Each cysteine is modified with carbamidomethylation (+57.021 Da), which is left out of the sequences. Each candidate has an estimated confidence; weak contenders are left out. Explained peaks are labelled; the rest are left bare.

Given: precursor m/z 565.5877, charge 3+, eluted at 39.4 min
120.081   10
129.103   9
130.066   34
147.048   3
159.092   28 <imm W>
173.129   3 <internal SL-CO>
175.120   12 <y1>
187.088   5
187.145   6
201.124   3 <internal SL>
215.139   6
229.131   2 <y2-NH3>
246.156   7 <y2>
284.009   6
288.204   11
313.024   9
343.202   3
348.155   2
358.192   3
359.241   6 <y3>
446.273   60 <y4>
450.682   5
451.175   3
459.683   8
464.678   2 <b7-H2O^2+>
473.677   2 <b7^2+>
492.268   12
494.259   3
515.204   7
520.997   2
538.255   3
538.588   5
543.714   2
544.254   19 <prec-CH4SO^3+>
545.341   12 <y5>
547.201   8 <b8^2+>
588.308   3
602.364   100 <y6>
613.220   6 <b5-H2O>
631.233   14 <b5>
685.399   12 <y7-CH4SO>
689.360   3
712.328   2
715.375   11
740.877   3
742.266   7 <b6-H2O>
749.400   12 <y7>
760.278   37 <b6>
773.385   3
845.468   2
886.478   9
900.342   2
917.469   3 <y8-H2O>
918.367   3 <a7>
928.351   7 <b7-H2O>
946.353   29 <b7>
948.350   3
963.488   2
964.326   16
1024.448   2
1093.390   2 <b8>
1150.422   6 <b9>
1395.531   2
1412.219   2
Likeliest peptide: EDRDDEWM(ox)GVSLAR (99%)
Modified residues: oxidation on M8 | Molecular formula: C69H107N21O27S | Calculated monoisotopic mass: 1693.7366 Da | Mass error: +2.8 ppm | Matched intensity: 65% | Measured neutral mass: 1693.741 Da | Residues the ladder does not order: E1-D5

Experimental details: Material from Homo sapiens was analysed. For digestion, trypsin was used. Fragmentation: HCD.